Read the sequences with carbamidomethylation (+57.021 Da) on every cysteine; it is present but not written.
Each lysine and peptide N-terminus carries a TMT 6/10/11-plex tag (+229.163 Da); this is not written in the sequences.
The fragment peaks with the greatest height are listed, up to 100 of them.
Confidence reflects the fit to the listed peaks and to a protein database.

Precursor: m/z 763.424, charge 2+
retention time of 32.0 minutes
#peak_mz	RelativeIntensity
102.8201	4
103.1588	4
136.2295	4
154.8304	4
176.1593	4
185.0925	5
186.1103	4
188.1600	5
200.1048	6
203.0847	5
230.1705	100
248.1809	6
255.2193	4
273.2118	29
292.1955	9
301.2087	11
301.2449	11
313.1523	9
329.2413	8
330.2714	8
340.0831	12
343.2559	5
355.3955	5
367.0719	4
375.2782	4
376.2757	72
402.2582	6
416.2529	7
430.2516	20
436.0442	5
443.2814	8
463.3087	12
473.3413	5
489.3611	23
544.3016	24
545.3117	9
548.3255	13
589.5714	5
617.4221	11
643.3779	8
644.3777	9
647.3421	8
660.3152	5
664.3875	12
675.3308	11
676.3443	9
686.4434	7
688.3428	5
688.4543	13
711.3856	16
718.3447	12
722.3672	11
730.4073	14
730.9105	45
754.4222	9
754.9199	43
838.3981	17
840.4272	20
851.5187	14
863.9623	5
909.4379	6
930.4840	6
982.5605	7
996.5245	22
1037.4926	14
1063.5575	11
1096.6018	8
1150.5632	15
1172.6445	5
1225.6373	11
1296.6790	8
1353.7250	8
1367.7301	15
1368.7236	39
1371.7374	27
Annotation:
376.2757 → y1 +K
489.3611 → y2 +I
617.4221 → y3 +Q
688.4543 → y4 +A
851.5187 → y5 +Y
982.5605 → y6 +M
1096.6018 → y7 +N
1225.6373 → y8 +E
301.2087 → b1 +A
430.2516 → b2 +E
544.3016 → b3 +N
675.3308 → b4 +M
838.3981 → b5 +Y
909.4379 → b6 +A
1037.4926 → b7 +Q
1150.5632 → b8 +I
273.2118 → a1
402.2582 → a2
647.3421 → a4
754.4222 → precursor-H2O^2+
754.9199 → precursor-NH3^2+
230.1705 → whole tag
Best hit: AENMYAQIK
Estimated probability: 99%
Chemical formula: C62[13C]8H114N14[15N]2O19S | Cleavages seen: 8 of 8 | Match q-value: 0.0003 | Taxon: Mus musculus | Precursor neutral mass: 1524.833 Da

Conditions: Sampled organism(s): Mus musculus. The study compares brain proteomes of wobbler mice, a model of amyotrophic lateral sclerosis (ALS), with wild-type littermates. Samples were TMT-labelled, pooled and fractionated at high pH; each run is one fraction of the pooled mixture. Sample details: material: brain; tmt mix: wobbler and wild type; fraction: 12. The sample was digested using trypsin. For these measurements the instrument was Q Exactive.